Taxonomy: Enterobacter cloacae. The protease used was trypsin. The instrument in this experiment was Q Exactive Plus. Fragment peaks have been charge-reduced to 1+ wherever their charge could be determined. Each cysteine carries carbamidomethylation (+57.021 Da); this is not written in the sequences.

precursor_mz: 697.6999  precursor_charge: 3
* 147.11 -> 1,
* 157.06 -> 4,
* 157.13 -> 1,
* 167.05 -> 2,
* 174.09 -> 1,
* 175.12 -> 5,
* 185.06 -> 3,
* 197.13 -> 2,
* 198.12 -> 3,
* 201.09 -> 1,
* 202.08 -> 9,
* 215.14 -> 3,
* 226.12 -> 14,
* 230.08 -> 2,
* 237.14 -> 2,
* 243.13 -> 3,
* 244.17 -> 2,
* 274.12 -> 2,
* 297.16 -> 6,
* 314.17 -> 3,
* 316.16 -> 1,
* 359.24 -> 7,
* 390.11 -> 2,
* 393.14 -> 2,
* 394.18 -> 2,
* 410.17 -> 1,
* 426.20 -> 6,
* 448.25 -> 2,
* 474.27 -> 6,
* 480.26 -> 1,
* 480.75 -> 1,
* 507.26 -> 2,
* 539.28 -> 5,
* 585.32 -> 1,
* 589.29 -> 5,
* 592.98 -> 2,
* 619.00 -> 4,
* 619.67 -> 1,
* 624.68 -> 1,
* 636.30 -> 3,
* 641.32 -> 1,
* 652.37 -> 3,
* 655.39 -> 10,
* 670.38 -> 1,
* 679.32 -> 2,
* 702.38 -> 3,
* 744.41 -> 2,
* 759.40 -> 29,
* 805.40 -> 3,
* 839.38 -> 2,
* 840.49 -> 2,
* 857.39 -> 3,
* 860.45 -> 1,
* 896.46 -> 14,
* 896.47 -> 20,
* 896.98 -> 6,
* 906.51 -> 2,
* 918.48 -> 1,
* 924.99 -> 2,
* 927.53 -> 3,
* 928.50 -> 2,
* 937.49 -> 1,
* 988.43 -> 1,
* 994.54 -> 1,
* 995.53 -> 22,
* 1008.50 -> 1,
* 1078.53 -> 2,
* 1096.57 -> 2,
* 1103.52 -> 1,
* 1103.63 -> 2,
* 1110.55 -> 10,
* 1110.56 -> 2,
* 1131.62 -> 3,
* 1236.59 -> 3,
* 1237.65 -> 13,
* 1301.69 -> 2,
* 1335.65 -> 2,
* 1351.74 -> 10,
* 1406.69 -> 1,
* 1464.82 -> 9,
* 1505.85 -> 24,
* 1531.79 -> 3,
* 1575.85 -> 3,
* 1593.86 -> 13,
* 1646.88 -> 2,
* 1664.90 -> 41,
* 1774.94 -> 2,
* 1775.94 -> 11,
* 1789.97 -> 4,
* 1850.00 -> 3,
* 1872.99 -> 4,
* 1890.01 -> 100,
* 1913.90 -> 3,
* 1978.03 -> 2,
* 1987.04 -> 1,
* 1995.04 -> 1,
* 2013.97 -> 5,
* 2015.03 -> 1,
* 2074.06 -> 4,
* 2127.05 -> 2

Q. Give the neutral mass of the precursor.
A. From (m/z − 1.00728) × 3 we get 2090.078 Da.

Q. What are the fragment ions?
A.
175.12  y1 +R
359.24  y3 +AL
474.27  y4 +D
589.29  y5 +D
702.38  y6 +I
759.40  y7 +G
896.46  y8 +H
995.53  y9 +V
1110.55  y10 +D
1351.74  y12 +IK
1464.82  y13 +L
1593.86  y14 +E
1664.90  y15 +A
896.98  y16 2+ +Q
1890.01  y17 +P
202.08  b2 +SN
1096.57  b10
1575.85  y14-H2O
1646.88  y15-H2O
1774.94  y16-H2O
1775.94  y16-NH3
1872.99  y17-NH3
1987.04  y18-NH3
185.06  b2-NH3
410.17  b4-NH3
174.09  a2
198.12  internal-PQ-CO
201.09  internal-AE
215.14  internal-EL-CO
226.12  internal-PQ
237.14  internal-VH
243.13  internal-EL
297.16  internal-PQA
314.17  internal-AEL
426.20  internal-PQAE
480.26  internal-KDVH
539.28  internal-PQAEL
652.37  internal-PQAELI

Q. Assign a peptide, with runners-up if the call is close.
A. SNPQAELIKDVHGIDDALR - firm, 99%

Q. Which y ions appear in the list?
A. y1, y3, y4, y5, y6, y7, y8, y9, y10, y12, y13, y14, y15, y16 and y17.

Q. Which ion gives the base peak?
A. At m/z 1890.01 the ion is y17, which denotes the last 17 residues (PQAELIKDVHGIDDALR), charge 1+.

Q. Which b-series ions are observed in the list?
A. b2 and b10.

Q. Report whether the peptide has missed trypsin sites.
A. Missed cleavage count: 1; located after K9.